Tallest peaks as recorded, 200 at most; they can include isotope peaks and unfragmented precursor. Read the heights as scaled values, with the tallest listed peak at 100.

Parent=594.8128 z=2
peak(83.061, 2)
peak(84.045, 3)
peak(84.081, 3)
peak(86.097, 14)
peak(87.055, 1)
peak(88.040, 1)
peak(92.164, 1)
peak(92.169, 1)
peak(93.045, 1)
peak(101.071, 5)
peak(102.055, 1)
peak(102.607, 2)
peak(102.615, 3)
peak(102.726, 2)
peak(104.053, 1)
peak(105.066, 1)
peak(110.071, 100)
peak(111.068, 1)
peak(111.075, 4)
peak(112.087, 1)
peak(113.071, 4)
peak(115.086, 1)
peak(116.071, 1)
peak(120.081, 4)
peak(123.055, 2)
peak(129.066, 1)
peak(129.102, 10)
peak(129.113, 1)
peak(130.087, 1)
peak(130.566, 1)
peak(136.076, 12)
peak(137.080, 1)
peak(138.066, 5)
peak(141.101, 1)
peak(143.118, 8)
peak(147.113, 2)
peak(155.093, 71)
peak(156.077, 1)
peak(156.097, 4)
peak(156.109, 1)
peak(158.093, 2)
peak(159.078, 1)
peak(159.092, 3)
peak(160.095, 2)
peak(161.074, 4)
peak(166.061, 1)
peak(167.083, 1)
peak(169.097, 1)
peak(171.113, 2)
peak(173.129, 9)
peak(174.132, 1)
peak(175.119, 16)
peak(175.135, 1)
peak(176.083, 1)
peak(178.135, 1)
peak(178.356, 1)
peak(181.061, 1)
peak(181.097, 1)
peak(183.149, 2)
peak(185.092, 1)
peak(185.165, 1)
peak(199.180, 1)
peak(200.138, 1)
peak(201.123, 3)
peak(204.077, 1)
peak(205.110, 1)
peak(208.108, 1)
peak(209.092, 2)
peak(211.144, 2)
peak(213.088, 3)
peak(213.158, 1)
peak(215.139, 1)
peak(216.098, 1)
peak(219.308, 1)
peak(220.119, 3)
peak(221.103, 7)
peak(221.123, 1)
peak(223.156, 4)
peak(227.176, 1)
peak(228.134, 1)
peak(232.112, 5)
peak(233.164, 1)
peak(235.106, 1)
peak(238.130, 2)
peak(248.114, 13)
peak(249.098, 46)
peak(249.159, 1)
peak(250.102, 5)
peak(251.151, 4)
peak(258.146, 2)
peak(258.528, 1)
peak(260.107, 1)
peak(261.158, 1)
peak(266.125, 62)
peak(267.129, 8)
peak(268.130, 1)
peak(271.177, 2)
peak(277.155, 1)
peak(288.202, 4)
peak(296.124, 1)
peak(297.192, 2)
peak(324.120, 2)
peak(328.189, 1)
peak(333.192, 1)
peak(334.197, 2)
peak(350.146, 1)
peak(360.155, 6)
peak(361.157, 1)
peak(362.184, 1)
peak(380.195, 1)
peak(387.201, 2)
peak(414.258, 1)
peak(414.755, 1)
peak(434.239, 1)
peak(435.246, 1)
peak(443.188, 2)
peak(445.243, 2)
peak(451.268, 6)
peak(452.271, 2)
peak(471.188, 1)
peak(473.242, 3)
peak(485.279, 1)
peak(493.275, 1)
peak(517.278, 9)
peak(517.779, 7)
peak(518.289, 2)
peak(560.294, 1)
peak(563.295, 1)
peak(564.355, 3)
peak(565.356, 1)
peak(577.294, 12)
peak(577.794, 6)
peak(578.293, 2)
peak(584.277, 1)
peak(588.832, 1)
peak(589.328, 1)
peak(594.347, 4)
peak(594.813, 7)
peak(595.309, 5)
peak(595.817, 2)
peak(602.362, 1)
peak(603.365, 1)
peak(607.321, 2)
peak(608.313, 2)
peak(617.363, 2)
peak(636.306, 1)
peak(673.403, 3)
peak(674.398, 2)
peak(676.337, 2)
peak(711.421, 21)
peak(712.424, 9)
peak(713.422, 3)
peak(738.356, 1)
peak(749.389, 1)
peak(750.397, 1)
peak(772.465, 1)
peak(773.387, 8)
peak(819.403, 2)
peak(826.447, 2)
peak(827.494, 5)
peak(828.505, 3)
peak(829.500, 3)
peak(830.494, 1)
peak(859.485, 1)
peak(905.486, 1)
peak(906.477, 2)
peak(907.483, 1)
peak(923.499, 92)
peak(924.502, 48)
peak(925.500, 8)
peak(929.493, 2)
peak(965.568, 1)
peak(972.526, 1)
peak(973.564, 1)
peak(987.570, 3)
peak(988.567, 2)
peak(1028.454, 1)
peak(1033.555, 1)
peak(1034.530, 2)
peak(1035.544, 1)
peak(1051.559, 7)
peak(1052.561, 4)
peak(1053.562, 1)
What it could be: {"HQPDFIYLR": "99%"}
Modified residues: none | Formula: C56H81N15O14 | Calculated monoisotopic mass: 1187.6087 Da | Error: +1.9 ppm | Intensity explained: 65% | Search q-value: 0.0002 | Observed mass: 1187.611 Da
Marked peaks:
84.045 → Imm-Q-NH3
86.097 → Imm-L/I
88.040 → Imm-D
101.071 → Imm-Q
110.071 → Imm-H
111.075 → Imm-H iso1
112.087 → Imm-R-NH3
120.081 → Imm-F
129.113 → Imm-R
136.076 → Imm-Y
137.080 → Imm-Y iso1
158.093 → y1-NH3
175.119 → y1
185.092 → PD-CO internal
213.088 → PD internal
233.164 → FI-CO internal
238.130 → a2
248.114 → b2-H2O
249.098 → b2-NH3
249.159 → IY-CO internal
250.102 → b2-NH3 iso1
261.158 → FI internal
266.125 → b2
267.129 → b2 iso1
268.130 → b2 iso2
271.177 → y2-NH3
277.155 → IY internal
288.202 → y2
360.155 → PDF internal
361.157 → PDF internal iso1
434.239 → y3-NH3
451.268 → y3
452.271 → y3 iso1
473.242 → PDFI internal
517.278 → y8-H2O^2
517.779 → y8-H2O^2 iso1
564.355 → y4
565.356 → y4 iso1
594.813 → parent^2
595.309 → parent^2 iso1
636.306 → PDFIY internal
711.421 → y5
712.424 → y5 iso1
713.422 → y5 iso2
738.356 → b6
749.389 → PDFIYL internal
750.397 → PDFIYL internal iso1
826.447 → y6
905.486 → y7-H2O
906.477 → y7-NH3
907.483 → y7-NH3 iso1
923.499 → y7
924.502 → y7 iso1
925.500 → y7 iso2
1033.555 → y8-H2O
1034.530 → y8-NH3
1051.559 → y8
1052.561 → y8 iso1
1053.562 → y8 iso2
Likely co-fragmented peptide: HLEINPDHPIVETLR/3 at m/z 594.99, with b2 251.151, b3 380.195, b4 493.275, b5 607.321, y5 617.363, b7 819.403, y7 827.494

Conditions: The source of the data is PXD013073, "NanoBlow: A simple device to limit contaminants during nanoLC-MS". Taxon: Mus musculus. The sample: material: brain tryptic digest; dose: 500 ng peptide injected. Digestion enzyme: trypsin. These are HCD spectra acquired on Q Exactive.